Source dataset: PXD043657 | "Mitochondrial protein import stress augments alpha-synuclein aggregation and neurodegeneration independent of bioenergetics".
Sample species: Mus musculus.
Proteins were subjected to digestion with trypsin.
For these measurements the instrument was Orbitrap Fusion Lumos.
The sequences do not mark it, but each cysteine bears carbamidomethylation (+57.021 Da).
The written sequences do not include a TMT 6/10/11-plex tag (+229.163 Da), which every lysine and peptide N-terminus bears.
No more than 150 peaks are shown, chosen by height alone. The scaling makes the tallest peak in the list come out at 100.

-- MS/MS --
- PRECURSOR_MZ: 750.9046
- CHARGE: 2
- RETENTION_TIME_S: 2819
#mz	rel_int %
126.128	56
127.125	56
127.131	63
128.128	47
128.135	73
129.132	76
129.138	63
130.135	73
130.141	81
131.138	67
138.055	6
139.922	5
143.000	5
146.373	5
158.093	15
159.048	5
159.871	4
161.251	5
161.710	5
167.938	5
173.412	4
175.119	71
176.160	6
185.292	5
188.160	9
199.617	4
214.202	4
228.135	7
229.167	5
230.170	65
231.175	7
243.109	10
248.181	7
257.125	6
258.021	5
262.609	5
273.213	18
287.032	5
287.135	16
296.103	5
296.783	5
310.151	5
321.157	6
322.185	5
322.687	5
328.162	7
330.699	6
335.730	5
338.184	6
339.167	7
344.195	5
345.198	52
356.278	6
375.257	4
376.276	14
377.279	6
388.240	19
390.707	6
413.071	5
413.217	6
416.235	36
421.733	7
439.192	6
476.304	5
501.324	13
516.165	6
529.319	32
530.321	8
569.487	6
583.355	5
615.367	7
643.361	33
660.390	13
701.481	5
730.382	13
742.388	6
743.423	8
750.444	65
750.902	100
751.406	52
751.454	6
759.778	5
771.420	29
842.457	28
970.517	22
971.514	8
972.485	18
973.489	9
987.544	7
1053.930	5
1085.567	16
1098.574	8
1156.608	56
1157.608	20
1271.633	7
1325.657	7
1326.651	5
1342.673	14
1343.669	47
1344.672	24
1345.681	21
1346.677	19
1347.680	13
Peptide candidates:
1. DALNQAQQVER, probability 99%
Mass error: +3.4 ppm; Backbone bonds with an ion: 9 of 10; Measured neutral mass: 1499.795 Da; Residues whose order the peaks leave open: V9-E10
What each peak is: 126.13 reporter | 127.13 reporter | 127.13 reporter | 128.13 reporter | 128.14 reporter | 129.13 reporter | 129.14 reporter | 130.14 reporter | 130.14 reporter | 131.14 reporter | 158.09 y1-NH3+ | 175.12 y1+ | 228.14 int(LN) | 230.17 cleaved tag | 231.18 cleaved tag isotope | 243.11 int(NQ) | 257.13 int(QQ) | 287.14 y2-NH3+ | 328.16 int(QAQ) | 345.20 b1+ | 388.24 a2+ | 416.24 b2+ | 501.32 a3+ | 529.32 b3+ | 530.32 b3+ isotope | 615.37 a4+ | 643.36 b4+ | 730.38 y6+ | 742.39 precursor-NH3++ | 743.42 a5+ | 750.90 precursor++ | 751.41 precursor++ isotope | 771.42 b5+ | 842.46 b6+ | 970.52 b7+ | 971.51 b7+ isotope | 972.49 y8+ | 973.49 y8+ isotope | 1085.57 y9+ | 1098.57 b8+ | 1156.61 y10+ | 1157.61 y10+ isotope